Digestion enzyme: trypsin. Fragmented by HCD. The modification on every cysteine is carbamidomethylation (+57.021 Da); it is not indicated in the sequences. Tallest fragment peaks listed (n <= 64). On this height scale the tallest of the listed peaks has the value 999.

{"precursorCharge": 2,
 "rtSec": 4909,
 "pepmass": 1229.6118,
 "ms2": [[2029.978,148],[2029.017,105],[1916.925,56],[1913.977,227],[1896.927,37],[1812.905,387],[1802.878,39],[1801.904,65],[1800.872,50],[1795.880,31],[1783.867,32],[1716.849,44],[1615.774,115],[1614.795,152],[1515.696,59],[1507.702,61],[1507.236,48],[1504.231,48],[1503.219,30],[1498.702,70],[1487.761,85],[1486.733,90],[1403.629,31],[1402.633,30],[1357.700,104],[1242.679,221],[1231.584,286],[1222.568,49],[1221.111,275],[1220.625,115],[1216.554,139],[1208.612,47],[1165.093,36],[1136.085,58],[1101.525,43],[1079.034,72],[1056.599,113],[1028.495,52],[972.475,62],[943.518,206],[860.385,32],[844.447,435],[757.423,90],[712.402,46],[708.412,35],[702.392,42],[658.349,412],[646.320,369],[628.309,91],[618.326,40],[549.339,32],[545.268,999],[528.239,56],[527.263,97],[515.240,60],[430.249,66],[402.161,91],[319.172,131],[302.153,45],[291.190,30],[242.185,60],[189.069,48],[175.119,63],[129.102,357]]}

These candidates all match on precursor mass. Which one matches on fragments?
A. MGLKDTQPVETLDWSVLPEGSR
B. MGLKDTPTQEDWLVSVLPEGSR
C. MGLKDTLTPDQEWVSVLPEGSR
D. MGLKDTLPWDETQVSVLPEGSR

The peptide is MGLKDTPTQEDWLVSVLPEGSR (B). Matched b and y ions per candidate: 16 for A, 26 for B, 18 for C and 18 for D.

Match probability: 0.99
Peak annotations:
545.268,b_5
844.447,y_8
658.349,y_6
1812.905,y_16
646.320,b_6
1221.111,precursor-NH3^2
1913.977,b_17
1242.679,y_11
943.518,y_9
1614.795,b_14
1216.554,b_11
319.172,y_3
1220.625,precursor-H2O^2
1056.599,y_10
2029.017,y_18
1357.700,y_12
527.263,b_5-H2O
628.309,b_6-H2O
757.423,y_7
1486.733,y_13
1079.034,y_19^2
1498.702,b_13-NH3
430.249,b_4
175.119,y_1
972.475,b_9
242.185,LK internal
1515.696,b_13
528.239,b_5-NH3
1800.872,b_16
189.069,b_2
302.153,b_3
1101.525,b_10
618.326,a_6
1896.927,b_17-NH3
1783.867,b_16-NH3
1795.880,y_16-NH3
1403.629,b_12 13C
1402.633,b_12